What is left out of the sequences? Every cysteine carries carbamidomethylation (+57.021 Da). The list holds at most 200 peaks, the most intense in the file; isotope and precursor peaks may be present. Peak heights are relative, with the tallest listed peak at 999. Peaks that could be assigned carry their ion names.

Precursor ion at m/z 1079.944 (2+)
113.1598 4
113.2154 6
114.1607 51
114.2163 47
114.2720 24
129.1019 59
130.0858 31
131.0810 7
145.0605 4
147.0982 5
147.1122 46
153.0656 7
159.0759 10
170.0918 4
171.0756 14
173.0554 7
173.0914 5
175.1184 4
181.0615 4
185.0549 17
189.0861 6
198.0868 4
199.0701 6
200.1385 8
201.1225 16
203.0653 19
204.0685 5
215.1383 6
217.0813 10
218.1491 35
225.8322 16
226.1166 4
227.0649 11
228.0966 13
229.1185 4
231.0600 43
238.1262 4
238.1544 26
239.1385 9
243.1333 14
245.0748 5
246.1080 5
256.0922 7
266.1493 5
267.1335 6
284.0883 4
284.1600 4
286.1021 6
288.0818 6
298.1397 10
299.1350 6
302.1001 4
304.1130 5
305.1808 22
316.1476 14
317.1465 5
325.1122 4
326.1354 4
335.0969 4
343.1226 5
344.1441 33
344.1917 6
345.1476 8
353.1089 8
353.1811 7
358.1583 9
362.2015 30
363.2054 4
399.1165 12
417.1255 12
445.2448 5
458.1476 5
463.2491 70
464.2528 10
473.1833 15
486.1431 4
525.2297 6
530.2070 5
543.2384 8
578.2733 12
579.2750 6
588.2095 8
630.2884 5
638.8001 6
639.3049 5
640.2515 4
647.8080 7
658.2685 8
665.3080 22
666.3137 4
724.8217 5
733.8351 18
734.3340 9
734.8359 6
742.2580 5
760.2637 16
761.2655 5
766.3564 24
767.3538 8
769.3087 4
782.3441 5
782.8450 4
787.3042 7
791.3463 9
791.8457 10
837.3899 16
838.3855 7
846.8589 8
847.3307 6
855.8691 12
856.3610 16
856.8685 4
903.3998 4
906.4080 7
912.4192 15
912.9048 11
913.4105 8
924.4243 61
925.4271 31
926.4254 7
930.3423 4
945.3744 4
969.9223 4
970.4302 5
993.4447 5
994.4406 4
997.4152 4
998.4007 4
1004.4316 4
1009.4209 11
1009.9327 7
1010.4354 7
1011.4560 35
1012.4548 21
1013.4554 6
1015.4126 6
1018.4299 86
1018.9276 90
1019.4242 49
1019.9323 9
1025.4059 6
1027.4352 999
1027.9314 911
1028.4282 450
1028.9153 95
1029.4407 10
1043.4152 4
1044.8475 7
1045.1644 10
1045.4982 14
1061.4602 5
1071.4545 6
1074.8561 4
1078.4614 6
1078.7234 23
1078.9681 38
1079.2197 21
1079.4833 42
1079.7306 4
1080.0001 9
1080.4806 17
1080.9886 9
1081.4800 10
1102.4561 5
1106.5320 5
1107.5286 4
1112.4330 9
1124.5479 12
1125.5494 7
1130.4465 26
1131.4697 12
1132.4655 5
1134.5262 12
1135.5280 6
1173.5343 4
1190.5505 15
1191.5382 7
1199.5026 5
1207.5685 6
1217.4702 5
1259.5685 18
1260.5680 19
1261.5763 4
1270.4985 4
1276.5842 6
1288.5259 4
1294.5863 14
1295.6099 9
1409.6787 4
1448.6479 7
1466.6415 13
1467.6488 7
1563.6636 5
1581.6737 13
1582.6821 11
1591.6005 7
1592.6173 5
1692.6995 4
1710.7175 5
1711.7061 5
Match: no confident match
Observed mass: 2157.873 Da

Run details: Sampled organism(s): Homo sapiens. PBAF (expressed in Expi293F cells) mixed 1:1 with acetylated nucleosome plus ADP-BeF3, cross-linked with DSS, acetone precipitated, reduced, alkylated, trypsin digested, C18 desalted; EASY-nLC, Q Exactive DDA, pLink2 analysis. The sample: strain: Expi293F; material: purified recombinant PBAF complex bound to acetylated nucleosome; treatment: DSS cross-linking with ADP-BeF3. The proteins underwent trypsin digestion. The peptide ions were fragmented by HCD; the mass spectrometer was Q Exactive.